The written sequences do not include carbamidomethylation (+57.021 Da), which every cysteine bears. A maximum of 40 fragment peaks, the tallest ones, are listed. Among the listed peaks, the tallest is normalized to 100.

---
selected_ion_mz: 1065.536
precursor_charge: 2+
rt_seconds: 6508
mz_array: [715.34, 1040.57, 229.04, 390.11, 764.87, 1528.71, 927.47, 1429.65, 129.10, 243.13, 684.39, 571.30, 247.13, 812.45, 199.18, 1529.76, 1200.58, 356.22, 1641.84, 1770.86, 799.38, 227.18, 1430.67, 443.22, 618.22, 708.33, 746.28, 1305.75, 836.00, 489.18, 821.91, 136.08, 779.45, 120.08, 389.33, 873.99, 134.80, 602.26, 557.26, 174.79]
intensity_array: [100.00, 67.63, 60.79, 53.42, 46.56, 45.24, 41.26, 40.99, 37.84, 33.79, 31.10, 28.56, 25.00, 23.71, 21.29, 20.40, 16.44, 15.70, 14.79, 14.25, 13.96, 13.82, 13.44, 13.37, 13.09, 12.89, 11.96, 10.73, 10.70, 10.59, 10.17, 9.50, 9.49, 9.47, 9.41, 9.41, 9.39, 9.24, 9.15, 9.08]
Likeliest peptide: KIEAELQDICNDVLELLD (prob. 0.99)
Explained intensity: 66%
Neutral mass: 2129.057 Da
Residues the ladder does not order: K1-E5, N11-D12, L17-D18
Peak annotations: 199.18 is LL-CO internal | 227.18 is LL internal | 243.13 is IE internal | 247.13 is y2 | 356.22 is LEL internal | 390.11 is CND internal | 571.30 is b5 | 684.39 is b6 | 715.34 is b12++ | 764.87 is b13++ | 812.45 is b7 | 927.47 is b8 | 1040.57 is b9 | 1200.58 is b10 | 1429.65 is b12 | 1528.71 is b13 | 1641.84 is b14 | 1770.86 is b15

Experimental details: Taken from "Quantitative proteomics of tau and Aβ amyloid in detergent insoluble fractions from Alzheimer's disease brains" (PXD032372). Sample source (organism): Homo sapiens. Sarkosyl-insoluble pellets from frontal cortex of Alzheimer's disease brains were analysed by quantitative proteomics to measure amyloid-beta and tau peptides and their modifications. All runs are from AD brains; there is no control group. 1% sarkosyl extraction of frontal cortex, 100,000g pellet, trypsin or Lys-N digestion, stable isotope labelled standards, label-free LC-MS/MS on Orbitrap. Recorded for this sample: material: frontal cortex; clinical group: Alzheimer's disease. The protease used was Lys-N. Fragmentation was carried out by HCD, with Orbitrap Eclipse as the instrument.